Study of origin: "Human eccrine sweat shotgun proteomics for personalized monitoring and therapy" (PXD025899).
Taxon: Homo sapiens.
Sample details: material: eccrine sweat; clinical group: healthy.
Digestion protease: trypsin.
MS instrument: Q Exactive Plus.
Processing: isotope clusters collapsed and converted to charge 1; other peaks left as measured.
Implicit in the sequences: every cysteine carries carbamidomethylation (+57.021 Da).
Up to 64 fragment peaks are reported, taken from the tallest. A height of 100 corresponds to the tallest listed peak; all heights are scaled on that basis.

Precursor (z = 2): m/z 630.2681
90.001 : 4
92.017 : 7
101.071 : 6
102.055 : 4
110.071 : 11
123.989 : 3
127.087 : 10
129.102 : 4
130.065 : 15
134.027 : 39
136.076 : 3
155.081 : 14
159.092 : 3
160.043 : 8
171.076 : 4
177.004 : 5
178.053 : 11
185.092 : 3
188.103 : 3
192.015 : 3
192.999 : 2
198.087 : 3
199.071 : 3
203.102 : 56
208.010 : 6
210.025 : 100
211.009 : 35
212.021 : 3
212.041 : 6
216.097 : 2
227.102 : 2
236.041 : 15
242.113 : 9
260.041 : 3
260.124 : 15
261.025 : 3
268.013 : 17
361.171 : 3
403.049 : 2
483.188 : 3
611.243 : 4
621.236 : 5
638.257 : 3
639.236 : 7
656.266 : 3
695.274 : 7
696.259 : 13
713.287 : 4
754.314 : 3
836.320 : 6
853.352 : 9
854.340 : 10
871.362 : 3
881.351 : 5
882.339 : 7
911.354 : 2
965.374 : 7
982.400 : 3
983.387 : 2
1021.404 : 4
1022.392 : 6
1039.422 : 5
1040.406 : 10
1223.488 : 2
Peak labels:
m/z 203.102: y_2 +PS
m/z 260.124: y_3 +G
m/z 361.171: y_4 +T
m/z 216.097: b_2 +QS
m/z 656.266: b_6
m/z 713.287: b_7 +G
m/z 185.092: y_2-H2O
m/z 242.113: y_3-H2O
m/z 198.087: b_2-H2O
m/z 199.071: b_2-NH3
m/z 638.257: b_6-H2O
m/z 639.236: b_6-NH3
m/z 695.274: b_7-H2O
m/z 696.259: b_7-NH3
m/z 881.351: b_8-H2O
m/z 882.339: b_8-NH3
m/z 982.400: b_9-H2O
m/z 983.387: b_9-NH3
m/z 1039.422: b_10-H2O
m/z 1040.406: b_10-NH3
m/z 101.071: a_1
m/z 188.103: a_2
m/z 102.055: immonium E
m/z 110.071: immonium H
m/z 159.092: immonium W
Peptide matches:
1) QSESSHGWTGPS 0.99
PTMs: none
Formula: C52H74N16O21
Precursor mass error: +0.2 ppm
Explained intensity: 33%
Protein: Filaggrin (FLG, P20930)
Precursor neutral mass: 1258.522 Da
Termini: one end was not made by the enzyme
Stretches of unproven order: Q1-S2, E3-H6, P11-S12